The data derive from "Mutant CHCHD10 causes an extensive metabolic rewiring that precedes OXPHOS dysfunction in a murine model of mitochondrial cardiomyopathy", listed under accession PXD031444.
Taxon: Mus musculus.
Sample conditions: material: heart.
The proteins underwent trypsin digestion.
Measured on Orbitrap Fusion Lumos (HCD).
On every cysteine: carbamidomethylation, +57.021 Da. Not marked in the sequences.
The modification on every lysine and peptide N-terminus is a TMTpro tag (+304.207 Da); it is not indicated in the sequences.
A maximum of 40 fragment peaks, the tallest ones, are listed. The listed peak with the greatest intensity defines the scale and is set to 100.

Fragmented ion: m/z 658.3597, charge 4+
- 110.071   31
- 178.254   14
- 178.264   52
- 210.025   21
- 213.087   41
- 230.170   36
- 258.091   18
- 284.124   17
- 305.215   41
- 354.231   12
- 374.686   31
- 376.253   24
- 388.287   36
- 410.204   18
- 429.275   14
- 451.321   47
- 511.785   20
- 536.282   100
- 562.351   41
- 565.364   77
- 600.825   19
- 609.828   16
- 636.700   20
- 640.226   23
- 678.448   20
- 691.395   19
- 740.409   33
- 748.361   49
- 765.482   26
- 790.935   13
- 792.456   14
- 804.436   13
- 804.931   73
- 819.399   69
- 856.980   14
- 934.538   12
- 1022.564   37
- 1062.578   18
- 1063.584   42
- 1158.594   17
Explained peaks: 213.09 -> internal PD, 258.09 -> internal CP, 284.12 -> internal PDA, 305.22 -> intact tag, 376.25 -> b1, 451.32 -> y1, 511.79 -> y6++, 536.28 -> b2, 562.35 -> internal EK, 565.36 -> y2, 678.45 -> y3, 691.40 -> internal EKE, 740.41 -> b8++, 748.36 -> b4, 765.48 -> y4, 792.46 -> y8++, 804.93 -> b9++, 819.40 -> b5, 856.98 -> y9++, 1022.56 -> y6
Potential peptides:
#1 ACPDAVEKEPCSLNK (99%)
Elemental formula: C94[13C]21H191N23[15N]6O35S2
Error: +2.7 ppm
Source protein: Thrombospondin type-1 domain-containing protein 7A (Thsd7a, Q69ZU6)
Species: Mus musculus
Stretches of unproven order: P3-D4, P10-C11